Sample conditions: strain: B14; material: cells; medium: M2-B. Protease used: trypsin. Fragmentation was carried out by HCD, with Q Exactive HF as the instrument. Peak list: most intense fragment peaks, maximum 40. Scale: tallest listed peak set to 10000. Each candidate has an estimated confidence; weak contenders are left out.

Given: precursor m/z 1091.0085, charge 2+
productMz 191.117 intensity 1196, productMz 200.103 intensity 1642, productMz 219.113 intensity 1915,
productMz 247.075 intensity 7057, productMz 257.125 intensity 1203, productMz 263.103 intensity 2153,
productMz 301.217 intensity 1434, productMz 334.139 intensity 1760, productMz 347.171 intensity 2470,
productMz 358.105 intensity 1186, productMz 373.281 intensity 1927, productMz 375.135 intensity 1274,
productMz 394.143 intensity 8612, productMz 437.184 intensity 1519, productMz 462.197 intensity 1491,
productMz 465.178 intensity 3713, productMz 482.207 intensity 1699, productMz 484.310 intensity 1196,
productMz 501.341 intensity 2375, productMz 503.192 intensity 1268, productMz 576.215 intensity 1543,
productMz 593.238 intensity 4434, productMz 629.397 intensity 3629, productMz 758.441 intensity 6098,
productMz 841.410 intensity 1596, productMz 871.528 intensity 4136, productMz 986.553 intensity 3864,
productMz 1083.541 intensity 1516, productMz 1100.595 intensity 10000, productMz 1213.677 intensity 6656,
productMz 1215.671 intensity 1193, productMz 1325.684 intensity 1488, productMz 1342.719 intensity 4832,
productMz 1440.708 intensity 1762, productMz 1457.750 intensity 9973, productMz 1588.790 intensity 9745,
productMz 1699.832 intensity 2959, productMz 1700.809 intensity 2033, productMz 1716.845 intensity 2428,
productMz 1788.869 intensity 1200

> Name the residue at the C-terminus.
Lysine, K.

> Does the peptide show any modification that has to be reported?
None to report.

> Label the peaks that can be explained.
y3+ +LIK = 373.281, y4+ +Q = 501.341, y5+ +Q = 629.397, y6+ +E = 758.441, y7+ +I = 871.528, y8+ +D = 986.553, y9+ +N = 1100.595, y10+ +L = 1213.677, y11+ +E = 1342.719, y12+ +D = 1457.750, y13+ +M = 1588.790, y14+ +Q = 1716.845, b2+ +MD = 247.075, b3+ +F = 394.143, b4+ +A = 465.178, b5+ +Q = 593.238, y4-NH3+ = 484.310, y11-NH3+ = 1325.684, y14-NH3+ = 1699.832, b5-NH3+ = 576.215, a4+ = 437.184, int. FA-CO = 191.117, int. AQ = 200.103, int. FA = 219.113, int. QQ = 257.125, int. DF = 263.103, int. DFA = 334.139, int. FAQ = 347.171, int. QMD = 375.135, int. DFAQ = 462.197

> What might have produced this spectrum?
* MDFAQMDELNDIEQQLIK (confidence 0.99)